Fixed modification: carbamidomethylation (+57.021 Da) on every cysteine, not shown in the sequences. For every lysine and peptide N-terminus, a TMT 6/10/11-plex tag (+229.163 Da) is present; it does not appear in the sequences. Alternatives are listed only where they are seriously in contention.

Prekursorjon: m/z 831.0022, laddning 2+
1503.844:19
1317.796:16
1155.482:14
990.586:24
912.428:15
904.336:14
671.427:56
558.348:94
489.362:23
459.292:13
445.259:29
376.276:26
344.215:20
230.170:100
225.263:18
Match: NTLISASQQLK
Estimated probability: 99%
PTMs: only the fixed ones
Elemental formula: C67[13C]8H131N17[15N]2O22
Backbone bonds with an ion: 6 of 10
Taxon: Homo sapiens
Precursor neutral mass: 1659.990 Da
Peak annotations:
376.276 y1
489.362 y2
990.586 y7
1317.796 y10
344.215 b1
445.259 b2
558.348 b3
671.427 b4
230.170 whole tag

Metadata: Sample organism: Homo sapiens. Conditions of this sample: material: lysate mix of HEK293, K-562, HepG2 cells and placenta; method: kinobeads pull-down, TMT labelled. The digestion used trypsin.